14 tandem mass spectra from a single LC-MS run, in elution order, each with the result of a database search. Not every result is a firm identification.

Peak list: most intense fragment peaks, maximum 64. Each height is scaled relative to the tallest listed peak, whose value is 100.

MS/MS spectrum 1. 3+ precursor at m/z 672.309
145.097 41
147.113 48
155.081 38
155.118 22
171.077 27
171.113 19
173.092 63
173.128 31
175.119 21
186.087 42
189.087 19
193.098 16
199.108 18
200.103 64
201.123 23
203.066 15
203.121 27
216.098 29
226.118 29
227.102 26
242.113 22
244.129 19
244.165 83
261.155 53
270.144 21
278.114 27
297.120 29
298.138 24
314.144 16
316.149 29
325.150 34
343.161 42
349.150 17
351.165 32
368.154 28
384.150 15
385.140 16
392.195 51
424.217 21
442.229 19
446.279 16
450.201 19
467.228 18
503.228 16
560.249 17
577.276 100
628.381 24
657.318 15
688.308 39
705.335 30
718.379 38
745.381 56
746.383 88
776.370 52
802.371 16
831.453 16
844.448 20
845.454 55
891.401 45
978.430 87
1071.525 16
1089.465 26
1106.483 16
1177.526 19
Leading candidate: ATSTVTGGYAQSDAQGQMNK, very strong, 99%
Peak labels: {"y1": 147.113, "y2": 261.155, "y3": 392.195, "y5": 577.276, "y6": 705.335, "y7": 776.370, "y8": 891.401, "y9": 978.430, "y10": 1106.483, "y11": 1177.526, "b2": 173.092, "y2-NH3": 244.129, "y4-NH3": 503.228, "y5-NH3": 560.249, "y6-NH3": 688.308, "y10-NH3": 1089.465, "b2-H2O": 155.081, "b3-H2O": 242.113, "b4-H2O": 343.161, "b5-H2O": 442.229, "b8-H2O": 657.318, "a2": 145.097, "int(TS-H2O)": 171.077, "int(TV-CO)": 173.128, "int(QG)": 186.087, "int(TS)": 189.087, "int(AQ)": 200.103, "int(TV)": 201.123, "int(SD)": 203.066, "int(QS)": 216.098, "int(GGY)": 278.114, "int(QGQ)": 314.144, "int(GGYA)": 349.150, "int(YAQS)": 450.201}

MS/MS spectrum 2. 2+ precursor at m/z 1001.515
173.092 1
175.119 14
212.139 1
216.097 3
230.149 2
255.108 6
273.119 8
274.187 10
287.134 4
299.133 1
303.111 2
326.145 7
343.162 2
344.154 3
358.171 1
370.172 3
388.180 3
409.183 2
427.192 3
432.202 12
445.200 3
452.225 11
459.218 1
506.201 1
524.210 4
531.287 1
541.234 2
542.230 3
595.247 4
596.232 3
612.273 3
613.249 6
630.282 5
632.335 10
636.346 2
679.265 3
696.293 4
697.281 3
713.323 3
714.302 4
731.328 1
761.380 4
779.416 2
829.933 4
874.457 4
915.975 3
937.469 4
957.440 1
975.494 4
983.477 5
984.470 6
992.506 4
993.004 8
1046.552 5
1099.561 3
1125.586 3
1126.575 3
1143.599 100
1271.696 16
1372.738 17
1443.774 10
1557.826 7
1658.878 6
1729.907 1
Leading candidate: GNTATNATKPATLETGAEVR, very strong, 99%
Peak labels: {"y1": 175.119, "y2": 274.187, "y5": 531.287, "y6": 632.335, "y7": 761.380, "y8": 874.457, "y9": 975.494, "y10": 1046.552, "y11": 1143.599, "y12": 1271.696, "y12++": 636.346, "y13": 1372.738, "y14": 1443.774, "y15": 1557.826, "y15++": 779.416, "y16": 1658.878, "y16++": 829.933, "y17": 1729.907, "y18++": 915.975, "b3": 273.119, "b4": 344.154, "b5": 445.200, "b7": 630.282, "b8": 731.328, "y11-H2O": 1125.586, "y11-NH3": 1126.575, "b3-H2O": 255.108, "b4-H2O": 326.145, "b5-H2O": 427.192, "b6-H2O": 541.234, "b6-NH3": 542.230, "b7-H2O": 612.273, "b7-NH3": 613.249, "b8-H2O": 713.323, "b8-NH3": 714.302, "precursor-H2O++": 992.506, "precursor-NH3++": 993.004, "int(TA)": 173.092, "int(TK-H2O)": 212.139, "int(NT)": 216.097, "int(TK)": 230.149, "int(NTA)": 287.134, "int(ATNA)": 358.171, "int(NTAT)": 388.180}

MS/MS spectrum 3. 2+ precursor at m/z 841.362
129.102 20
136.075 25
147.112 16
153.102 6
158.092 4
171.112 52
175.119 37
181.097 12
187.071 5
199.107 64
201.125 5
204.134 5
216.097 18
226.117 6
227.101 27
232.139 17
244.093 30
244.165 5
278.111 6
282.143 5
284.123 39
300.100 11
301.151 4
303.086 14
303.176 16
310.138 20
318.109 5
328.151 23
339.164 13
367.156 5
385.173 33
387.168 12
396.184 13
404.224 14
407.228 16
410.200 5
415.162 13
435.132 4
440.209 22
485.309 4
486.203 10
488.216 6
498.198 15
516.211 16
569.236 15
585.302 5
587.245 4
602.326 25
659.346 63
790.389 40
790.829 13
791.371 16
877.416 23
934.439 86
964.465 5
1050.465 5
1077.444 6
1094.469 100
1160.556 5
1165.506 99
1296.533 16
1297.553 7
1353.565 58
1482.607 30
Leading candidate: TPEGMAC[Carbamidomethyl]GSMGPTTAGR with an M+1 precursor, very strong, 99%
Peak labels: {"y1": 175.119, "y2": 232.139, "y3": 303.176, "y4": 404.224, "y6": 602.326, "y7": 659.346, "y8": 790.389, "y9": 877.416, "y10": 934.439, "y11": 1094.469, "y12": 1165.506, "y14": 1353.565, "y15": 1482.607, "b2": 199.107, "b3": 328.151, "b4": 385.173, "b5": 516.211, "b6": 587.245, "y1-NH3": 158.092, "y6-NH3": 585.302, "y11-NH3": 1077.444, "b2-H2O": 181.097, "b3-H2O": 310.138, "b4-H2O": 367.156, "b5-H2O": 498.198, "b6-H2O": 569.236, "a2": 171.112, "a5": 488.216, "int(EG)": 187.071, "int(PE)": 227.101, "int(PEG)": 284.123, "int(EGM-H2O)": 300.100, "int(EGM)": 318.109, "int(MGPT)": 387.168, "int(PEGM)": 415.162, "int(PEGMA)": 486.203}

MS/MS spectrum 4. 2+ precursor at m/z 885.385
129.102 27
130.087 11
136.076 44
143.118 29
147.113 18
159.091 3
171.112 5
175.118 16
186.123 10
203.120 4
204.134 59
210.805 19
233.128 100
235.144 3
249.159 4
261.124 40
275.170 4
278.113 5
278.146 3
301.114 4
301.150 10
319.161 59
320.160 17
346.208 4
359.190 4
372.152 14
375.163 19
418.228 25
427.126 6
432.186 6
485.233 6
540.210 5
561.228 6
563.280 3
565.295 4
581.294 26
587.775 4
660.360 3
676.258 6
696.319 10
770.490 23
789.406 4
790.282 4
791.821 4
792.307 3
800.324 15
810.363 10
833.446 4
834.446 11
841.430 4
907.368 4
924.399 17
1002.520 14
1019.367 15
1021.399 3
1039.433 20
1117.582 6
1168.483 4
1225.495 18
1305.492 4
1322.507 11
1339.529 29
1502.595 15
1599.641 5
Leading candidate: AVPYNGEDNNDYVDGK, very strong, 99%
Peak labels: {"y1": 147.113, "y2": 204.134, "y3": 319.161, "y4": 418.228, "y5": 581.294, "y6": 696.319, "y7": 810.363, "y8": 924.399, "y9": 1039.433, "y10": 1168.483, "y11": 1225.495, "y12": 1339.529, "y13": 1502.595, "y14": 1599.641, "y14++": 800.324, "b2": 171.112, "y1-H2O": 129.102, "y1-NH3": 130.087, "y2-H2O": 186.123, "y3-H2O": 301.150, "y5-H2O": 563.280, "y8-NH3": 907.368, "y12-NH3": 1322.507, "y14-NH3++": 791.821, "a2": 143.118, "int(PY-CO)": 233.128, "int(PY)": 261.124, "int(YN)": 278.113, "int(NGE)": 301.114, "int(PYN)": 375.163, "int(PYNG)": 432.186, "int(PYNGE)": 561.228, "int(PYNGED)": 676.258, "Y immonium": 136.076}

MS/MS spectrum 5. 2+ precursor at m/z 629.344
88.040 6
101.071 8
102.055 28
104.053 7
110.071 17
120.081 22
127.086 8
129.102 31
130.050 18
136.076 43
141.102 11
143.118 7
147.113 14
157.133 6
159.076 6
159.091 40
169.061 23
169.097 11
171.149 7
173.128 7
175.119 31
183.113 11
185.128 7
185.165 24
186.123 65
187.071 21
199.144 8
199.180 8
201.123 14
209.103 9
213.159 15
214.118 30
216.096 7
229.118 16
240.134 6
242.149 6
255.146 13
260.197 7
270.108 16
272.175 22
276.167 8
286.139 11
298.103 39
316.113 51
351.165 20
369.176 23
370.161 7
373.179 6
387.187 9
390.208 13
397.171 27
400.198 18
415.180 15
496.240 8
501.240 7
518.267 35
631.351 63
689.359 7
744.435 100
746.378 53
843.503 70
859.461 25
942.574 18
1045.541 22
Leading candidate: not identified

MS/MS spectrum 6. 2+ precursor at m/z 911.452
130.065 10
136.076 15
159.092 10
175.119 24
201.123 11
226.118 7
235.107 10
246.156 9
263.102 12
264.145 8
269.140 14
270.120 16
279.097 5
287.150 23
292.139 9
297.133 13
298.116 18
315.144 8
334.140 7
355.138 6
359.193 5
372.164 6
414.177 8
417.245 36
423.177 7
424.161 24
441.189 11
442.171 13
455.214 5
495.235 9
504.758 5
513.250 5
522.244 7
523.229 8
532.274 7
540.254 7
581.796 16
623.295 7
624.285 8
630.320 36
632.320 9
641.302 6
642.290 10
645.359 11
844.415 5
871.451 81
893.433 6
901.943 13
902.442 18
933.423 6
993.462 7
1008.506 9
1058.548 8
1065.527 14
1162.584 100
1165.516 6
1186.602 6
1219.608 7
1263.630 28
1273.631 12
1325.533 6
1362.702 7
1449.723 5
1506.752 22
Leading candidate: QWGSVTPGHPELDLER with an M+1 precursor, very strong, 99%
Peak labels: {"y1": 175.119, "y3": 417.245, "y4": 532.274, "y5": 645.359, "y7": 871.451, "y8": 1008.506, "y8++": 504.758, "y9": 1065.527, "y10": 1162.584, "y10++": 581.796, "y11": 1263.630, "y11++": 632.320, "y12": 1362.702, "y13": 1449.723, "y14": 1506.752, "b2": 315.144, "b3": 372.164, "b2-H2O": 297.133, "b2-NH3": 298.116, "b3-NH3": 355.138, "b4-H2O": 441.189, "b4-NH3": 442.171, "b5-H2O": 540.254, "b6-H2O": 641.302, "b6-NH3": 642.290, "b9-NH3": 933.423, "a2": 287.150, "precursor-H2O++": 901.943, "precursor-NH3++": 902.442, "int(VT)": 201.123, "int(PGH)": 292.139, "int(PELD)": 455.214, "W immonium": 159.092}

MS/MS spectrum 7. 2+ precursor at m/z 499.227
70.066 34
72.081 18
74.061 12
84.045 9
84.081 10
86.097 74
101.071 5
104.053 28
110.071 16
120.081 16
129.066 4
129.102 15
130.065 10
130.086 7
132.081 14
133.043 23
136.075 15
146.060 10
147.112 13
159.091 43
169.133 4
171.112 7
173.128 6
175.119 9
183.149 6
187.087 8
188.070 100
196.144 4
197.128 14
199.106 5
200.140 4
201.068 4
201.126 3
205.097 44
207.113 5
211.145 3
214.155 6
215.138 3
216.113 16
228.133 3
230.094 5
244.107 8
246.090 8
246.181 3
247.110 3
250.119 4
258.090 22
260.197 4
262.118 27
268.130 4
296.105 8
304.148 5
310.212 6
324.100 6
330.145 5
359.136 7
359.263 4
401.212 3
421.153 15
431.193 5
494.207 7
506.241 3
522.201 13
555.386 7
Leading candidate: TPC[Carbamidomethyl]YITGW, moderate, 70%; or other, very weak, 30%
Peak labels: {"y1": 205.097, "y2": 262.118, "b2": 199.106, "b3": 359.136, "b4": 522.201, "y1-H2O": 187.087, "y2-H2O": 244.107, "a1": 74.061, "a2": 171.112, "a4": 494.207, "int(PC[Carbamidomethyl]Y)": 421.153, "P immonium": 70.066, "L/I immonium": 86.097, "C(cam) immonium": 133.043, "Y immonium": 136.075, "W immonium": 159.091}

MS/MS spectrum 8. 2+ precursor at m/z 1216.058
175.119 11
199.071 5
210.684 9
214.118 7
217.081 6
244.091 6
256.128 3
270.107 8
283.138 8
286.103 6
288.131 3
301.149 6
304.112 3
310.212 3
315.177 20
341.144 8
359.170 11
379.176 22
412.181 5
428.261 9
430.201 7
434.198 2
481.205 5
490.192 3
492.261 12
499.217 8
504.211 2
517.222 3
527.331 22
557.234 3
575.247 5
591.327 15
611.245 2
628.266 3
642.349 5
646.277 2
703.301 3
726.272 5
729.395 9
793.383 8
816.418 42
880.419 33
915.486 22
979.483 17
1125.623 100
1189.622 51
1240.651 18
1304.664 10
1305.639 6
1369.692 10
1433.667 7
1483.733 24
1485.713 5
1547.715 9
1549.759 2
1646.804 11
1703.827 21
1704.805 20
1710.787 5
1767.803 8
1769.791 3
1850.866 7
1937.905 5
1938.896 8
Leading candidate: AAASESFGYNT[Formyl]DPIVSSDVIGM[Oxidation]R, strong, 90%
Peak labels: {"y1": 175.119, "y3": 379.176, "y4": 492.261, "y5": 591.327, "y7": 793.383, "y8": 880.419, "y9": 979.483, "y11": 1189.622, "y12": 1304.664, "y13": 1433.667, "y14": 1547.715, "y15": 1710.787, "y16": 1767.803, "b3": 214.118, "b4": 301.149, "b5": 430.201, "b6": 517.222, "y3-CH4SO": 315.177, "y4-CH4SO": 428.261, "y5-CH4SO": 527.331, "y8-CH4SO": 816.418, "y9-CH4SO": 915.486, "y11-CH4SO": 1125.623, "y12-CH4SO": 1240.651, "y13-CH4SO": 1369.692, "y14-CH4SO": 1483.733, "y15-CH4SO": 1646.804, "y16-CH4SO": 1703.827, "b4-H2O": 283.138, "b5-H2O": 412.181, "b6-H2O": 499.217, "b7-H2O": 646.277, "b8-H2O": 703.301, "int(SES-H2O)": 286.103, "int(SES)": 304.112, "int(PIV)": 310.212}

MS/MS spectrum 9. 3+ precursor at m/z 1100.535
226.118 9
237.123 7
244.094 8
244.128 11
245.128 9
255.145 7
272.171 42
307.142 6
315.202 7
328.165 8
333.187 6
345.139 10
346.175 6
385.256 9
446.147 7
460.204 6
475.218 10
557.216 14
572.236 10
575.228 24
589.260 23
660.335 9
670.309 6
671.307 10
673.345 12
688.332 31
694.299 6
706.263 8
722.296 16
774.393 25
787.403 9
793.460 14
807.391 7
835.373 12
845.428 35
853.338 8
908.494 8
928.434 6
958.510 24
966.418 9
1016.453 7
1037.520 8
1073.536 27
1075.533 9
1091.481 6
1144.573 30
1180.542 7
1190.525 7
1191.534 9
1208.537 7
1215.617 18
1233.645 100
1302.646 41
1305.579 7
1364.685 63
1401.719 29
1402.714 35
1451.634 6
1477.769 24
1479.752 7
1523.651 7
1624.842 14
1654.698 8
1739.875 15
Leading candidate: TYTEDNGASLGVPFTENVVSAADIATC[Carbamidomethyl]QLPR with an M+3 precursor, strong, 90%
Peak labels: {"y2": 272.171, "y3": 385.256, "y5": 673.345, "y6": 774.393, "y7": 845.428, "y8": 958.510, "y9": 1073.536, "y10": 1144.573, "y11": 1215.617, "y12": 1302.646, "y13": 1401.719, "b12": 1208.537, "b13": 1305.579, "y2-NH3": 255.145, "b6-H2O": 706.263, "b12-H2O": 1190.525, "b12-NH3": 1191.534, "a2": 237.123, "a12": 1180.542, "int(PFT-H2O)": 328.165, "int(TEN)": 345.139, "int(PFT)": 346.175, "int(PFTE)": 475.218, "int(PFTEN)": 589.260, "int(PFTENV)": 688.332, "y13 isotope": 1402.714}

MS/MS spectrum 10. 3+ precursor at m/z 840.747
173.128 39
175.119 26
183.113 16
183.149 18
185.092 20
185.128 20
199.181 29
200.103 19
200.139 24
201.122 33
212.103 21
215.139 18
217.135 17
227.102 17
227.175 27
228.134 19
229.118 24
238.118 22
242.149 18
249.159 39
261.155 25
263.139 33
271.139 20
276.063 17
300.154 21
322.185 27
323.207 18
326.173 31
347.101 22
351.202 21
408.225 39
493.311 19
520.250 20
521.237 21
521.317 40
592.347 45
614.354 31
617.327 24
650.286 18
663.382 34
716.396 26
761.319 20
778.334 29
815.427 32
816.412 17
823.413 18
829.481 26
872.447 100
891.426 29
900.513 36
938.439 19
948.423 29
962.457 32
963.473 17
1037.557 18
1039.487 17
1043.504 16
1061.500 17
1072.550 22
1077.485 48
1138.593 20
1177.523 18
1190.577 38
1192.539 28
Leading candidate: GAAAMTEFGPDWIVSIGGGSPIDAAK with an M+2 precursor, moderate, 75%; or other, very weak, 25%
Peak labels: {"y6": 614.354, "y7++": 351.202, "y9": 815.427, "y10": 872.447, "y12": 1072.550, "b3": 200.103, "b4": 271.139, "y2-H2O": 200.139, "y2-NH3": 201.122, "b8-H2O": 761.319}

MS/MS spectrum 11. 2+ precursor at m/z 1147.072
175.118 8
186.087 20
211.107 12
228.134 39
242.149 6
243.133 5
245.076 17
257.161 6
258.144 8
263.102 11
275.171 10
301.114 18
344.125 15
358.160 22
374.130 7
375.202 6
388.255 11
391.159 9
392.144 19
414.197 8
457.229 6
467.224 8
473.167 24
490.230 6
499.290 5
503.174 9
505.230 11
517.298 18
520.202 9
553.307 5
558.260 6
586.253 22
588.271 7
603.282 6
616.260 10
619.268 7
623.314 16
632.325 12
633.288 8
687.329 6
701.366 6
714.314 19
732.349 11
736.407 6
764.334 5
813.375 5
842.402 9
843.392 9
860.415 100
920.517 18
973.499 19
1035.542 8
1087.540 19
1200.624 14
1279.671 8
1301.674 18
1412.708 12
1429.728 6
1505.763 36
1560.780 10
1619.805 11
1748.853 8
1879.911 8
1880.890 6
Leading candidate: VQFDELMQTLNLPMDELQK with an M+1 precursor, very strong, 99%
Peak labels: {"y2": 275.171, "y3": 388.255, "y4": 517.298, "y5": 632.325, "y7": 860.415, "y8": 973.499, "y9": 1087.540, "y10": 1200.624, "y11": 1301.674, "y12": 1429.728, "y13": 1560.780, "b2": 228.134, "b3": 375.202, "b4": 490.230, "b5": 619.268, "b6": 732.349, "y2-H2O": 257.161, "y2-NH3": 258.144, "y4-H2O": 499.290, "y7-H2O": 842.402, "y7-NH3": 843.392, "y12-NH3": 1412.708, "b2-NH3": 211.107, "int(LQ)": 242.149, "int(EL)": 243.133, "int(DE)": 245.076, "int(FD)": 263.102, "int(PMD)": 344.125, "int(DEL)": 358.160, "int(QFD)": 391.159, "int(FDE)": 392.144, "int(PMDE)": 473.167, "int(FDEL)": 505.230, "int(QFDE)": 520.202, "int(PMDEL)": 586.253, "int(PMDELQ)": 714.314}

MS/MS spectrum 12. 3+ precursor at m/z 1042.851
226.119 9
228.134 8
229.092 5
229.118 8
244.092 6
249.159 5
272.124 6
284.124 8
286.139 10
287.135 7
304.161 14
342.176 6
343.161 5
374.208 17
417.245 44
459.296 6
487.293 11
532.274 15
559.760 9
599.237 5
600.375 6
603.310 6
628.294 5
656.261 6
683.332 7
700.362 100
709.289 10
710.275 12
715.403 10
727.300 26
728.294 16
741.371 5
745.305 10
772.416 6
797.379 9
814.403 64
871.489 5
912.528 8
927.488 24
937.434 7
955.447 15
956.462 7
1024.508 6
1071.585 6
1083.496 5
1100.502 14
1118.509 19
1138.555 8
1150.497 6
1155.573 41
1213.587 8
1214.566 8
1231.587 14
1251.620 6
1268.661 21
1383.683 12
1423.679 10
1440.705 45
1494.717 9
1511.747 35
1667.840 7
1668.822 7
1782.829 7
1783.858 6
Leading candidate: GAGTN[Deamidated]GNTAPLYIIDGVAGDINNLNPADIER, moderate, 75%; or GAGTNGN[Deamidated]TAPLYIIDGVAGDINNLNPADIER, very weak, 20%
Peak labels (first sequence): {"y2": 304.161, "y3": 417.245, "y4": 532.274, "y5": 603.310, "y6": 700.362, "y7": 814.403, "y8": 927.488, "y10": 1155.573, "y11": 1268.661, "y12": 1383.683, "y13": 1440.705, "y14": 1511.747, "y16": 1667.840, "b4": 287.135, "b9": 745.305, "b11": 955.447, "b12": 1118.509, "b13": 1231.587, "y6-NH3": 683.332, "y7-NH3": 797.379, "y9-NH3": 1024.508, "y10-NH3": 1138.555, "y11-NH3": 1251.620, "y13-NH3": 1423.679, "y14-NH3": 1494.717, "b8-H2O": 656.261, "b9-H2O": 727.300, "b11-H2O": 937.434, "b12-H2O": 1100.502, "b13-H2O": 1213.587, "b13-NH3": 1214.566, "b18-H2O": 1668.822, "int(IN)": 228.134, "int(NN)": 229.092, "int(ID)": 229.118, "int(AGD)": 244.092, "int(DGV)": 272.124, "int(PAD)": 284.124, "int(IDG)": 286.139, "int(INN)": 342.176, "int(DIN)": 343.161, "int(PLY)": 374.208, "int(PLYI)": 487.293, "int(PLYII)": 600.375, "int(PLYIID)": 715.403}

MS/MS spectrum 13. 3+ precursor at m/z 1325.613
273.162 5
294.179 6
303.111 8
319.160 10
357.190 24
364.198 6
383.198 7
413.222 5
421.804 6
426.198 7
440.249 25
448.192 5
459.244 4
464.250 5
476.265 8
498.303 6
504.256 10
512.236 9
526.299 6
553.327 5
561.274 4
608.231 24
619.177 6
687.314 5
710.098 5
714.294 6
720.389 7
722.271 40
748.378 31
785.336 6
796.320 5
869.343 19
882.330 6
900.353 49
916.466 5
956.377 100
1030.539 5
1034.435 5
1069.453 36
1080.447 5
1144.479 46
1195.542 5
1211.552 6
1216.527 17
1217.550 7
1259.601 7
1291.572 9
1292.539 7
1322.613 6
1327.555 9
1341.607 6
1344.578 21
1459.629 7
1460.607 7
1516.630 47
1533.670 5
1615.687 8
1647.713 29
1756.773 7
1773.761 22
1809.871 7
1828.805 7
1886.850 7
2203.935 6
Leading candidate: IGWFPFPAIDDSDADPTIQIGTVGDQFISFNC[Carbamidomethyl]EGDK with an M+2 precursor, strong, 90%; or IGWFPFPAIDDSDADPTIQ[Deamidated]IGTVGDQFISFNC[Carbamidomethyl]EGDK with an M+1 precursor, very weak, 10%
Peak labels (first sequence): {"y3": 319.160, "y5": 608.231, "y6": 722.271, "y7": 869.343, "y8": 956.377, "y9": 1069.453, "y10": 1216.527, "y11": 1344.578, "y12": 1459.629, "y13": 1516.630, "y14": 1615.687, "y16": 1773.761, "y17": 1886.850, "b3": 357.190, "b4": 504.256, "b6": 748.378, "b8": 916.466, "b11": 1259.601, "b15": 1647.713, "y11-NH3": 1327.555, "a4": 476.265, "int(PTIQ)": 440.249, "int(PAIDD)": 512.236, "int(PFPAI)": 526.299, "int(PTIQI)": 553.327}

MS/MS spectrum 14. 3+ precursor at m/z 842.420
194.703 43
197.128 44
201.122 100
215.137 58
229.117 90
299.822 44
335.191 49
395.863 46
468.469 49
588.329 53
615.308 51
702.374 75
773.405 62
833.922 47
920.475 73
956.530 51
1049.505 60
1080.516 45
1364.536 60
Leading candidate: DLQSYIDDALDLIEFANGPVTSK with an M+1 precursor, strong, 90%
Peak labels: {"y3": 335.191, "y6": 588.329, "y7": 702.374, "y8": 773.405, "y9": 920.475, "y10": 1049.505, "b2": 229.117, "a2": 201.122, "int(PV)": 197.128}

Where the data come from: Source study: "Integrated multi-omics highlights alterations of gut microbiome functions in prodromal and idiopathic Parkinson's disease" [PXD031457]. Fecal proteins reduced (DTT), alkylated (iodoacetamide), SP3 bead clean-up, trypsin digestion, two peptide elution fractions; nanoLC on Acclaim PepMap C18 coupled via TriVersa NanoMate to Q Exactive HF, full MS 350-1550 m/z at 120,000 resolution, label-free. Conditions of this sample: organism: human gut metagenome; material: feces. Digested with trypsin. The data come from Q Exactive HF.